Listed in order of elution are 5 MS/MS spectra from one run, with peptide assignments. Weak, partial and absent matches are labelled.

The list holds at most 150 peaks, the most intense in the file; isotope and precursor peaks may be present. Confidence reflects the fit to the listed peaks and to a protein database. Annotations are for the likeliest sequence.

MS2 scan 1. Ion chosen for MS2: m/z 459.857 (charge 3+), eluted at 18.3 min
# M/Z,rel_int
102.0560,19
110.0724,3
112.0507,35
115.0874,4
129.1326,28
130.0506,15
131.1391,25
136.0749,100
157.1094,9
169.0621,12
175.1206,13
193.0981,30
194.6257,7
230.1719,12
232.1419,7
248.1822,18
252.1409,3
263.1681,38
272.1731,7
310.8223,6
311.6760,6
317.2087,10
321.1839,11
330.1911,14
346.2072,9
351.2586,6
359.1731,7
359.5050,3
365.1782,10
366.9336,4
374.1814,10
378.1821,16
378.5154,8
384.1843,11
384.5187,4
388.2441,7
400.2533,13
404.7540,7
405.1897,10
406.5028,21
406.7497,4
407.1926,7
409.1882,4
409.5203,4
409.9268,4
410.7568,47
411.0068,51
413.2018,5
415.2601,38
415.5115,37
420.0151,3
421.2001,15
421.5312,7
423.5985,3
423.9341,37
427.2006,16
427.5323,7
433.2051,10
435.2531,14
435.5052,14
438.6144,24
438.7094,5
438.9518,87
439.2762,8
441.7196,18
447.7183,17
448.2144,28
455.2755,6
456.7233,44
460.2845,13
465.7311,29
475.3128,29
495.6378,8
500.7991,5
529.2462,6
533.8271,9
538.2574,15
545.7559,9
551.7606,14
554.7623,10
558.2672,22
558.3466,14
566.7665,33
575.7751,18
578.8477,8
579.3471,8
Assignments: 175.1206 (y1 +R), 232.1419 (y2 +G), 388.2441 (y3 +R), 194.6257 (y3 2+), 252.1409 (y4 2+ +D), 330.1911 (y5 2+ +R), 157.1094 (y1-H2O), 321.1839 (y5-H2O 2+), 465.7311 (y8-H3PO4 2+), 575.7751 (y10-H3PO4 2+), 169.0621 (b2-H2O), 102.0560 (a1), 427.2006 (precursor-H3PO4 3+), 359.1731 (internal SDR), 136.0749 (Y immonium), 129.1326 (tag reporter), 131.1391 (tag reporter), 427.5323 (precursor-H3PO4 3+ isotope)
Sequences that fit:
#1 [Acetyl]-SGYS[Phospho]SDRDRGR (prob. 65%)
#2 [Acetyl]-SGYSS[Phospho]DRDRGR (prob. 30%)
Positional isomers that this scan does not fully resolve.

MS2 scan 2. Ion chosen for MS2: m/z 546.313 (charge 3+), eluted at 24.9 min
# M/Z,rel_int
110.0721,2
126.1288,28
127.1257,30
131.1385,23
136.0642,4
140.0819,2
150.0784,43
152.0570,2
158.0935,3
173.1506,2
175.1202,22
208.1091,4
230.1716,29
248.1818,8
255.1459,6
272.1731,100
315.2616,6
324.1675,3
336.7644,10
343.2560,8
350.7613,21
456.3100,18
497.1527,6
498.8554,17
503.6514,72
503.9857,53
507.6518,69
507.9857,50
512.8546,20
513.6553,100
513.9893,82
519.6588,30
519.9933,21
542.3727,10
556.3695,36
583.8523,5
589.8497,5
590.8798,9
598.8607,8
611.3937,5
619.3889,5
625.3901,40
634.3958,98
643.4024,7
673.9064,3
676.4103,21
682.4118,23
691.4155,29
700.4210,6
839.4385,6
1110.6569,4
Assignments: 175.1202 (y1 +R), 272.1731 (y2 +P), 343.2560 (b1 +[TMT6plex]-I), 350.7613 (b2 2+ +K[TMT6plex]), 456.3100 (b4 2+ +PN), 512.8546 (b5 2+ +L), 556.3695 (b6 2+ +S), 158.0935 (y1-NH3), 255.1459 (y2-NH3), 839.4385 (y8-H3PO4), 590.8798 (b7-H2O 2+), 634.3958 (b8-H3PO4 2+), 315.2616 (a1), 513.6553 (precursor-H3PO4 3+), 230.1716 (intact tag), 126.1288 (tag reporter), 127.1257 (tag reporter), 131.1385 (tag reporter), 513.9893 (precursor-H3PO4 3+ isotope)
Sequences that fit:
#1 [TMT6plex]-IK[TMT6plex]PNLSSS[Phospho]PR (prob. 80%)
#2 [TMT6plex]-IK[TMT6plex]PNLSS[Phospho]SPR (prob. 10%)
Positional isomers that this scan does not fully resolve.

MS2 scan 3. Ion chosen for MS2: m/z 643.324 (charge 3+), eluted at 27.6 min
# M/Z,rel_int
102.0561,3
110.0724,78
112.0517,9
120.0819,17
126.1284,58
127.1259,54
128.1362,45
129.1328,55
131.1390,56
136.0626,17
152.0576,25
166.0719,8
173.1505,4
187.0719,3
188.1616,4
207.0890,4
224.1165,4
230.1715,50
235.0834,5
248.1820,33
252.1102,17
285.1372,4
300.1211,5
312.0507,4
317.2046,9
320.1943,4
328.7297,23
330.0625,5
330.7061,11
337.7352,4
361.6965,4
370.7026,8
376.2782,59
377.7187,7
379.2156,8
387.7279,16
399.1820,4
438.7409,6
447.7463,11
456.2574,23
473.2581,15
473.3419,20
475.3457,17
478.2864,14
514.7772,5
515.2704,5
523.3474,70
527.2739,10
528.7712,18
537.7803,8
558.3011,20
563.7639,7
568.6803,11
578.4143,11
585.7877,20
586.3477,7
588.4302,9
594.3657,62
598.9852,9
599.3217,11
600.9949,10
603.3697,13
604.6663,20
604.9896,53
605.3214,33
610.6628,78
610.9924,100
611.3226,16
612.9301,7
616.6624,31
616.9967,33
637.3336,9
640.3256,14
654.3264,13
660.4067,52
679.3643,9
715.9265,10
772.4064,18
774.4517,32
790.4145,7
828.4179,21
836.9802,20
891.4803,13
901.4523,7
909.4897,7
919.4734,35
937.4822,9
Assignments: 376.2782 (y1 +K[TMT6plex]), 523.3474 (y2 +F), 660.4067 (y3 +H), 330.7061 (y3 2+), 774.4517 (y4 +N), 387.7279 (y4 2+), 456.2574 (y5 2+ +H), 558.3011 (y7 2+ +GF), 679.3643 (y9 2+ +LE), 317.2046 (b1 +[TMT6plex]-S), 379.2156 (y4-NH3 2+), 447.7463 (y5-NH3 2+), 473.2581 (b3-H3PO4), 586.3477 (b4-H3PO4), 772.4064 (b6-H3PO4), 919.4734 (b7-H3PO4), 528.7712 (b8-H3PO4 2+), 585.7877 (b9-H3PO4 2+), 654.3264 (b10-H3PO4 2+), 610.6628 (precursor-H3PO4 3+), 187.0719 (internal EG), 224.1165 (internal HN-CO), 252.1102 (internal HN), 285.1372 (internal FH), 399.1820 (internal FHN), 102.0561 (E immonium), 110.0724 (H immonium), 120.0819 (F immonium), 230.1715 (intact tag), 126.1284 (tag reporter), 127.1259 (tag reporter), 128.1362 (tag reporter), 129.1328 (tag reporter), 131.1390 (tag reporter), 610.9924 (precursor-H3PO4 3+ isotope), 611.3226 (precursor-H3PO4 3+ 2nd isotope)
Sequences that fit:
#1 [TMT6plex]-SSS[Phospho]LEGFHNHFK[TMT6plex] (prob. 60%)
#2 [TMT6plex]-SS[Phospho]SLEGFHNHFK[TMT6plex] (prob. 40%)
Positional isomers that this scan does not fully resolve.

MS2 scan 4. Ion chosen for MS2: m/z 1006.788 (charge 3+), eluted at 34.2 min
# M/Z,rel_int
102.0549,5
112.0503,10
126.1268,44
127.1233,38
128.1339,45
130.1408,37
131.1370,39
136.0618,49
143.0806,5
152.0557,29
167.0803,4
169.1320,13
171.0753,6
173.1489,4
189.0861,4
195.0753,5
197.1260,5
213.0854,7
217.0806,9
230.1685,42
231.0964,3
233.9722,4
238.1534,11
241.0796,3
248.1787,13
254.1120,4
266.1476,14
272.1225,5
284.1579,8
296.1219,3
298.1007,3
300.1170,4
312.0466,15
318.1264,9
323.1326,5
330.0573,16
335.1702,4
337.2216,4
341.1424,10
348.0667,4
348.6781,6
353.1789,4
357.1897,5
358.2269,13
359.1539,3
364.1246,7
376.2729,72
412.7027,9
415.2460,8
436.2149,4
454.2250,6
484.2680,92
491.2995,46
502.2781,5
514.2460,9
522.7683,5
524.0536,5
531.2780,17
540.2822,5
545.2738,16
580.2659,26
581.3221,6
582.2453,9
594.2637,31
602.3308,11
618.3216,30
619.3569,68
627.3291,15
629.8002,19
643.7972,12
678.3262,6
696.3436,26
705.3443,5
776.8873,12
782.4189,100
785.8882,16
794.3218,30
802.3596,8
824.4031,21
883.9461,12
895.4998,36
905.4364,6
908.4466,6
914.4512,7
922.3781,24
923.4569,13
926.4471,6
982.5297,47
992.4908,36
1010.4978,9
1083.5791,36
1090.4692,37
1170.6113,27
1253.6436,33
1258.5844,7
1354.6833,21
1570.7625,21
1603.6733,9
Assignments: 376.2729 (y1 +K[TMT6plex]), 491.2995 (y2 +D), 619.3569 (y3 +Q), 782.4189 (y4 +Y), 895.4998 (y5 +L), 982.5297 (y6 +S), 1083.5791 (y7 +T), 1170.6113 (y8 +S), 358.2269 (b1 +[TMT6plex]-Q), 415.2460 (b2 +G), 582.2453 (b3 +S[Phospho]), 794.3218 (b5 +PD), 922.3781 (b6 +Q), 602.3308 (y3-NH3), 1253.6436 (y9-H2O), 627.3291 (y9-H2O 2+), 1570.7625 (y12-CH4SO), 484.2680 (b3-H3PO4), 581.3221 (b4-H3PO4), 696.3436 (b5-H3PO4), 824.4031 (b6-H3PO4), 1090.4692 (b8-H3PO4), 169.1320 (internal PV-CO), 171.0753 (internal TS-H2O), 189.0861 (internal TS), 197.1260 (internal PV), 213.0854 (internal PD), 217.0806 (internal SE), 266.1476 (internal PVS-H2O), 284.1579 (internal PVS), 341.1424 (internal PDQ), 364.1246 (internal VS[Phospho]P), 102.0549 (E immonium), 230.1685 (intact tag), 126.1268 (tag reporter), 127.1233 (tag reporter), 128.1339 (tag reporter), 130.1408 (tag reporter), 131.1370 (tag reporter)
Sequences that fit:
#1 [TMT6plex]-QGS[Phospho]PDQVS[Phospho]PVSEM[Oxidation]TSTSLYQDK[TMT6plex] (prob. 98%)

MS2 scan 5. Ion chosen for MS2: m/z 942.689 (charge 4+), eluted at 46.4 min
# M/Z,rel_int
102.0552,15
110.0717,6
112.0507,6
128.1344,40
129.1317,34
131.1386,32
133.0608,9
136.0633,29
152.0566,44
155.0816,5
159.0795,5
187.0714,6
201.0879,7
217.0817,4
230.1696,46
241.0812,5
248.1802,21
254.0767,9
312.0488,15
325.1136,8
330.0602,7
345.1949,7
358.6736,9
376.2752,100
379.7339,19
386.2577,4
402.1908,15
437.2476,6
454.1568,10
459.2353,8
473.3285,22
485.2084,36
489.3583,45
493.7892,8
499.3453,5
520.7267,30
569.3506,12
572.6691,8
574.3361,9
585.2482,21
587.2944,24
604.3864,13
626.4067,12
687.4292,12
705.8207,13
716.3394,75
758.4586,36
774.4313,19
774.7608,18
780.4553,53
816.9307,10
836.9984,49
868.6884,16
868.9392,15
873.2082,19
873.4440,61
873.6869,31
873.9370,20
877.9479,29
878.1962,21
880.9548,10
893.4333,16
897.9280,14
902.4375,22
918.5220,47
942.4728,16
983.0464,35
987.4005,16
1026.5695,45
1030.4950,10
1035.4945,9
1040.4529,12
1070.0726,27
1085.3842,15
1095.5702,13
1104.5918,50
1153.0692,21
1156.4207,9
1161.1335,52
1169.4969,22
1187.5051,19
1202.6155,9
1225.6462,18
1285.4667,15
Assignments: 376.2752 (y1 +K[TMT6plex]), 489.3583 (y2 +I), 604.3864 (y3 +D), 345.1949 (b1 +[TMT6plex]-D), 459.2353 (b2 +N), 587.2944 (b3 +Q), 716.3394 (b4 +E), 1085.3842 (b7 +SS[Phospho]D), 1156.4207 (b8 +A), 1285.4667 (b9 +E), 758.4586 (y5-CH4SO), 987.4005 (b7-H3PO4), 1187.5051 (b9-H3PO4), 574.3361 (internal K[TMT6plex]TD), 102.0552 (E immonium), 230.1696 (intact tag), 128.1344 (tag reporter), 129.1317 (tag reporter), 131.1386 (tag reporter)
Sequences that fit:
#1 [TMT6plex]-DNQESS[Phospho]DAELS[Phospho]SSEYIK[TMT6plex]TDLDAM[Oxidation]DIK[TMT6plex] (prob. 20%)
#2 [TMT6plex]-DNQESS[Phospho]DAELSS[Phospho]SEYIK[TMT6plex]TDLDAM[Oxidation]DIK[TMT6plex] (prob. 20%)
#3 [TMT6plex]-DNQESS[Phospho]DAELSSS[Phospho]EYIK[TMT6plex]TDLDAM[Oxidation]DIK[TMT6plex] (prob. 20%)
#4 [TMT6plex]-DNQESS[Phospho]DAELSSSEYIK[TMT6plex]T[Phospho]DLDAM[Oxidation]DIK[TMT6plex] (prob. 5%)
Positional isomers that this scan does not fully resolve.

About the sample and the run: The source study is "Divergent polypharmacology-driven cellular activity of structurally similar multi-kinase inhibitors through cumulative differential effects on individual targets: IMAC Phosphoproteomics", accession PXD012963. The specimen is from Homo sapiens. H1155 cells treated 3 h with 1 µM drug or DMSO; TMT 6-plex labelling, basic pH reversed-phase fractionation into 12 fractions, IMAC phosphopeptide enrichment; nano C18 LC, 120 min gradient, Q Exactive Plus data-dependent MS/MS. The sample: strain: NCI-H1155; material: cells; health: lung cancer cell line; dose: 1 µM; time: 3 h; extract: IMAC phosphopeptide enrichment; tmt channels: DMSO vehicle, foretinib, cabozantinib (duplicates each). Peptides were generated by digestion with trypsin.